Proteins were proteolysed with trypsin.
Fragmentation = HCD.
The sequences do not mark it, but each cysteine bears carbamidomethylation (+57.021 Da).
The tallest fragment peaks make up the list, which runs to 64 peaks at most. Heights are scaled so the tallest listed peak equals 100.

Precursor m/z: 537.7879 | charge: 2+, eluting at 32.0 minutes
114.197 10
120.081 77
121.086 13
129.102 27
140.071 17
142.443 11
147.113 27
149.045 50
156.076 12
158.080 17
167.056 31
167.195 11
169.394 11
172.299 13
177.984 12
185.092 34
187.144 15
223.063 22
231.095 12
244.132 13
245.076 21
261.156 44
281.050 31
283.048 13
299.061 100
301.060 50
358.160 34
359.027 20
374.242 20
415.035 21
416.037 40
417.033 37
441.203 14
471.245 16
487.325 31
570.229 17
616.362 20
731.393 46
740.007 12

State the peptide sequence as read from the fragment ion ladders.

With m/z 537.7879 and charge 2+, the precursor has a neutral mass of 1073.561 Da.

y ladder, starting at 19.018 for water plus a proton, read from the C-terminus:
y1 147.113: +128.095 = K
y2 261.156: +114.043 = N
y3 374.242: +113.086 = L/I
y4 487.325: +113.083 = L/I
y5 616.362: +129.037 = E
y6 731.393: +115.031 = D
Last y ion to MH+: 343.18 = a gap (residues unknown)

These singly charged ions give only part of the sequence: [343.18 Da]DELLNK. L stands for leucine or isoleucine, which have the same mass.

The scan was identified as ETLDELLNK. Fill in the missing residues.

The gap of 343.18 is ETL, calculated 343.174.
Its calculated mass is 1073.560 Da, and the precursor gives 1073.561.

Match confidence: 0.99
Annotation: 731.393 (y6) | 261.156 (y2) | 358.160 (internal-LDE) | 487.325 (y4) | 129.102 (y1-H2O) | 147.113 (y1) | 374.242 (y3) | 616.362 (y5) | 471.245 (internal-LDEL) | 441.203 (b4-H2O) | 244.132 (y2-NH3) | 231.095 (b2)